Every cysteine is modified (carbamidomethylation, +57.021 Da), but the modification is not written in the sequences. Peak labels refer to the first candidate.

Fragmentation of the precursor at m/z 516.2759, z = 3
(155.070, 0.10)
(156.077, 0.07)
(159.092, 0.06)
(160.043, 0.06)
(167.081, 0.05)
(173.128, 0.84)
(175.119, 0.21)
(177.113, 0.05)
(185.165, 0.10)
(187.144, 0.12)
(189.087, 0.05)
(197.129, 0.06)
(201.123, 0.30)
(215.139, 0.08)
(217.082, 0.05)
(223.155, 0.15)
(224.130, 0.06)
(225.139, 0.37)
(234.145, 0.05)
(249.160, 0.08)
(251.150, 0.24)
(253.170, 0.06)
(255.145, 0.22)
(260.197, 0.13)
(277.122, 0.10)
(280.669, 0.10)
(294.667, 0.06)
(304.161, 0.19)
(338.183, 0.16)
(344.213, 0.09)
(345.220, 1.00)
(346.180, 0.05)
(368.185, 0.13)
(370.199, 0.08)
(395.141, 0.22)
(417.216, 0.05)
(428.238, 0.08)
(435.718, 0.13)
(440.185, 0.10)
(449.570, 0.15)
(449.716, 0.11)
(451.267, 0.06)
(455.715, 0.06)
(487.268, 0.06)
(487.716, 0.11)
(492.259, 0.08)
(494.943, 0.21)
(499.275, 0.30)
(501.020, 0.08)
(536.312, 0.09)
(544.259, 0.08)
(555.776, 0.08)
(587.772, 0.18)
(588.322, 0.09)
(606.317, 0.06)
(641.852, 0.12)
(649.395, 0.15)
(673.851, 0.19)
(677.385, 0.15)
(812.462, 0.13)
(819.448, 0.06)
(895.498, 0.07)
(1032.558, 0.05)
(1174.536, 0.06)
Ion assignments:
  260.197 y2 +LK
  187.144 y3^2 +L
  536.312 y4 +M[Dioxidation]
  649.395 y5 +L
  812.462 y6 +Y
  673.851 y10^2
  449.570 y10^3
  487.268 y11^3 +L
  201.123 b2 +SL
  338.183 b3 +H
  451.267 b4 +L
  588.322 b5 +H
  294.667 b5^2
  368.185 b6^2 +M[Oxidation]
  449.716 b7^2 +Y
  1174.536 b9 +LM[Dioxidation]
  587.772 b9^2
  895.498 y7-CH4SO
  1032.558 y8-CH4SO
  641.852 y10-CH4SO^2
  173.128 a2
  494.943 precursor-CH4SO^3
  440.185 int(YLM[Dioxidation])
Peptide: SLHLHM[Oxidation]YLM[Dioxidation]LLK
P(correct): 90%
Formula: C70H115N17O18S2; Calculated mass: 1545.8047 Da; Matched intensity: 40%; Backbone bonds with an ion: 10 of 11; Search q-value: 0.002; Source protein: Serine-protein kinase ATM (ATM, Q13315); Location: 941-952; Taxon: Homo sapiens; Measured neutral mass: 1545.806 Da

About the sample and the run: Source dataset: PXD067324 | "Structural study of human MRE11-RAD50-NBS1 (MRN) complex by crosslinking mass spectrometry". Species of origin: Homo sapiens. Crosslinking mass spectrometry of purified recombinant human MRE11-RAD50-NBS1 (MRN) complex bound to DNA in the presence of ATM, to support cryo-EM structural models of DNA end sensing. One crosslinked gel sample was injected twice with two stepped collision energy settings. The sample: material: purified recombinant MRN complex with ATM and DNA; strain: Expi293F (expression host); treatment: BS3 crosslinking with 80 bp dsDNA, ATP and ATM; extract: in-gel trypsin digest. Digestion enzyme: trypsin. Data were collected on Orbitrap Exploris 480. The software merged each recognised isotope cluster into one peak at charge 1.